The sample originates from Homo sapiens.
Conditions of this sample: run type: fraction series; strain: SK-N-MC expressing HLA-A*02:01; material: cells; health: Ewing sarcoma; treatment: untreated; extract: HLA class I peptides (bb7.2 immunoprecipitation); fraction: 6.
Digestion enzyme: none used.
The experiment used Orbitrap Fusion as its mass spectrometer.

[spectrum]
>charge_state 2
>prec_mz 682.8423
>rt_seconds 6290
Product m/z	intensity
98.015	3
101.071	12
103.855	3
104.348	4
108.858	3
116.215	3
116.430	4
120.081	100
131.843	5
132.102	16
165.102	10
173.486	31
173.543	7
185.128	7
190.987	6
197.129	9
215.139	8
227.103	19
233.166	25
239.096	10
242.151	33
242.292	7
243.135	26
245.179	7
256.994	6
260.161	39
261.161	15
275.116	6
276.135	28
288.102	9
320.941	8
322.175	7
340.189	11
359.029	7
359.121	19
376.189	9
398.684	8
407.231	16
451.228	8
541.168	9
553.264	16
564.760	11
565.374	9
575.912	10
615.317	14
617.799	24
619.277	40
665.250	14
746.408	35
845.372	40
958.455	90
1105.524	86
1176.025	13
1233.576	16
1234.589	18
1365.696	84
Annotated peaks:
132.10 → y1 +L
260.16 → y2 +Q
407.23 → y3 +F
746.41 → y6 +PEL
261.16 → b2 +FI
376.19 → b3 +D
619.28 → b5 +EN
845.37 → b7 +PE
958.46 → b8 +L
1105.52 → b9 +F
1233.58 → b10 +Q
242.15 → y2-18
243.14 → y2-17
233.17 → a2
227.10 → int. PE
276.14 → int. FQ
322.18 → int. PEL-18
340.19 → int. PEL
359.12 → int. DEN
615.32 → int. PELFQ
101.07 → Q immonium
120.08 → F immonium
1234.59 → b10+i
Peptide candidates:
#1 FIDENPELFQL | 0.99
Mods: none; Backbone bonds with an ion: 7 of 10; Protein match: Pyruvate carboxylase, mitochondrial (PC, P11498); Observed mass: 1363.670 Da